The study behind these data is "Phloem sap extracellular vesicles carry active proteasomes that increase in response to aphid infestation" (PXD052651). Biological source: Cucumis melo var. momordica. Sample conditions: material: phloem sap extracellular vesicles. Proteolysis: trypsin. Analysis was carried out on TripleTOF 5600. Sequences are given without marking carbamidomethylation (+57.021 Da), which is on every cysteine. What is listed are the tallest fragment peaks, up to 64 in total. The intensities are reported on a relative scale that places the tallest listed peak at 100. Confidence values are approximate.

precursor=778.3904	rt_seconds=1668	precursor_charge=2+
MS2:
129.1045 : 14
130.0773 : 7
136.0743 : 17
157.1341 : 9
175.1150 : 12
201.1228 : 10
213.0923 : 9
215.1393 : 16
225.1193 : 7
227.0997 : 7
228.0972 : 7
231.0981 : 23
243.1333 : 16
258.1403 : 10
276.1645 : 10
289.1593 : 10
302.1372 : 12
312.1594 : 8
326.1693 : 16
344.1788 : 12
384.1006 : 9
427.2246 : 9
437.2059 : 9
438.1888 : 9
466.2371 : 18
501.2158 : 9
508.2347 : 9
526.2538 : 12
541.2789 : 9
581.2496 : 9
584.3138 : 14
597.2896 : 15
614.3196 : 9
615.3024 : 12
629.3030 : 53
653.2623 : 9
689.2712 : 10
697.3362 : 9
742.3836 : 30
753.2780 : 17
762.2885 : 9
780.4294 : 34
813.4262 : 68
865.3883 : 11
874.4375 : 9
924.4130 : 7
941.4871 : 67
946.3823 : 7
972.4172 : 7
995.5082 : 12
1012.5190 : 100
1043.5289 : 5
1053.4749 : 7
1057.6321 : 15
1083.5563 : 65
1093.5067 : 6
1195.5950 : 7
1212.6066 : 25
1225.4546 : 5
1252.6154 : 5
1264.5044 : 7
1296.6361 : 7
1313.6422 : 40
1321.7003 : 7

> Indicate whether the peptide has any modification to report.
Modifications to report: none.

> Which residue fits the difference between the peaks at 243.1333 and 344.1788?
The residue matching the gap of 101.0455 is threonine (T), residue mass 101.0477.

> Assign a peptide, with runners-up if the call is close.
ELTEAAQAIYYQR
ID confidence: almost certain

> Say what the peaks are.
466.2371 (y3), 629.3030 (y4), 742.3836 (y5), 813.4262 (y6), 941.4871 (y7), 1012.5190 (y8), 1083.5563 (y9), 1212.6066 (y10), 1313.6422 (y11), 243.1333 (b2), 344.1788 (b3), 615.3024 (b6), 995.5082 (y8-NH3), 1195.5950 (y10-NH3), 1296.6361 (y11-NH3), 225.1193 (b2-H2O), 326.1693 (b3-H2O), 526.2538 (b5-H2O), 597.2896 (b6-H2O), 215.1393 (a2), 231.0981 (int(TE)), 136.0743 (imm. Y)

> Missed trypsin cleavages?
Missed cleavages: none.